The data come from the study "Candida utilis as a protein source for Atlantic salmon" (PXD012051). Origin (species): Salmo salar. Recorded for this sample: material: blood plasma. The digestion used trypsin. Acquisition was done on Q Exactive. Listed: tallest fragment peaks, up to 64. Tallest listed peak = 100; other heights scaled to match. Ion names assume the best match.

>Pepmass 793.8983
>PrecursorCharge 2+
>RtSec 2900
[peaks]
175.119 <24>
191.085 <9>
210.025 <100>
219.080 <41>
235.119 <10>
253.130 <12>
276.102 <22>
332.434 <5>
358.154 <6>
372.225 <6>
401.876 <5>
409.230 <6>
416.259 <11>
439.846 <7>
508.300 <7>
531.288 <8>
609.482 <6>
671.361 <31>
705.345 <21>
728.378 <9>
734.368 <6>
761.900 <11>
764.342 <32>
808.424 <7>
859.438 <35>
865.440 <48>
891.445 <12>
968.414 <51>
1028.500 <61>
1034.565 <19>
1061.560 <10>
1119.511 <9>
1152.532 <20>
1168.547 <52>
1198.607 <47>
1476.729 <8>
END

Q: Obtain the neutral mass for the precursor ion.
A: Multiplying (m/z − 1.00728) by 2 gives a neutral mass of 1585.782 Da.

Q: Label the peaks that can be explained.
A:
191.085	a2
219.080	b2
235.119	y2-H2O
253.130	y2
276.102	b3
409.230	y3
508.300	y4
671.361	y5
761.900	prec-CH4SO(2+)
808.424	y6
865.440	y7
1028.500	y8
1198.607	y10

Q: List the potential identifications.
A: M(ox)AGLGLYGHYVRPH - almost certain